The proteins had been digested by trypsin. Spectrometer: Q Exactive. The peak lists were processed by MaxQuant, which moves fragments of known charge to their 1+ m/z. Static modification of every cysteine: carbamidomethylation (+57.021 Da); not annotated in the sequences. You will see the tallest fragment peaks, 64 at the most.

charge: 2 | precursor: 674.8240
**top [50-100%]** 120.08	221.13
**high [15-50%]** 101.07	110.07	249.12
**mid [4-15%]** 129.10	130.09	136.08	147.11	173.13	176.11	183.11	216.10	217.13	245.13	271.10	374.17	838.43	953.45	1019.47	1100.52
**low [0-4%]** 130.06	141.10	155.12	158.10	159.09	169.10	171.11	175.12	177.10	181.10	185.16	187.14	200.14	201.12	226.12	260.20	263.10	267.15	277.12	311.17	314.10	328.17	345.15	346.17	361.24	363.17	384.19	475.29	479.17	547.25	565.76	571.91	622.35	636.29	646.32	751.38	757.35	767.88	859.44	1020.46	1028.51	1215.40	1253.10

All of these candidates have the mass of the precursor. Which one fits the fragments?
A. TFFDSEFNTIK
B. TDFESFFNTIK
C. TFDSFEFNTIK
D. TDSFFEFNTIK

Which one? A, TFFDSEFNTIK. Totals of matched b and y ions: 10 for A, 5 for B, 8 for C and 6 for D.

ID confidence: 0.99
What each peak is: Imm-F at 120.08, y1-H2O at 129.10, y1-NH3 at 130.09, y1 at 147.11, NT internal at 216.10, a2 at 221.13, b2 at 249.12, y2 at 260.20, FD internal at 263.10, EF internal at 277.12, FNT-H2O internal at 345.15, y3 at 361.24, FNT internal at 363.17, y4 at 475.29, FDSE internal at 479.17, y5 at 622.35, y6 at 751.38, y7 at 838.43, y8 at 953.45, y9 at 1100.52